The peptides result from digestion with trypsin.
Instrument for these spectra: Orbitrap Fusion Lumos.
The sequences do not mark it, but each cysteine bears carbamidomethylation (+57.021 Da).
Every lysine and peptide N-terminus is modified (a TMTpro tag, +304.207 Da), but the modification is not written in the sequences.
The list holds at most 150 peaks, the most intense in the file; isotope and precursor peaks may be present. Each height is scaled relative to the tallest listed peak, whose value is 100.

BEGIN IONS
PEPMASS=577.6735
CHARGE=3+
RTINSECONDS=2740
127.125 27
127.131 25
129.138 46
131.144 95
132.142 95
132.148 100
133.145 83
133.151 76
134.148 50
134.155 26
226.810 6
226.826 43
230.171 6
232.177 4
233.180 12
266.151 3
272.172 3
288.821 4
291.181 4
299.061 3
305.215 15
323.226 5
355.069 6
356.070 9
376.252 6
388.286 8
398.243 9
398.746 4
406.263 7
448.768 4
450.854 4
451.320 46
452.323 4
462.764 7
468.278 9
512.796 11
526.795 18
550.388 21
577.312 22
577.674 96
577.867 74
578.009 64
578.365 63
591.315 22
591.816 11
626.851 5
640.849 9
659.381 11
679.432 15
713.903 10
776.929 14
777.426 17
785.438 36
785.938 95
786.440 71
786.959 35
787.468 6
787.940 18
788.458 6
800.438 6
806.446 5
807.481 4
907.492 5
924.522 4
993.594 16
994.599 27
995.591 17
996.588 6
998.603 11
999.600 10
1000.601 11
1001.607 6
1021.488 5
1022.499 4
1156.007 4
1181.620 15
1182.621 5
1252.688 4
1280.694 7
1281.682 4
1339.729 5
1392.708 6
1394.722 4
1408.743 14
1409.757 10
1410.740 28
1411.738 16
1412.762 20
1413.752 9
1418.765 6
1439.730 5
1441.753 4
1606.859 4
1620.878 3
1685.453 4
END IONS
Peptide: RGSAFTQEVK - fairly high, 90%
PTMs: only the fixed ones; Elemental formula: C64[13C]14H129N17[15N]4O22; Theoretical neutral mass: 1729.9972 Da; Intensity explained: 53%; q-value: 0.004; Observed mass: 1729.999 Da; Residues whose order the peaks leave open: R1-T6
Ion assignments:
mz,ion
127.125,reporter
127.131,reporter
129.138,reporter
131.144,reporter
132.142,reporter
132.148,reporter
133.145,reporter
133.151,reporter
134.148,reporter
134.155,reporter
305.215,cleaved tag
451.320,y1
452.323,y1+i
462.764,b6²⁺
526.795,b7²⁺
550.388,y2
577.674,p³⁺
578.009,p³⁺+i
591.315,b8²⁺
591.816,b8²⁺+i
626.851,y9-H2O²⁺
640.849,b9²⁺
659.381,b4-NH3
679.432,y3
806.446,b5-NH3
807.481,y4
907.492,b6-NH3
924.522,b6
1181.620,b8
1182.621,b8+i
1252.688,y9-H2O
1280.694,b9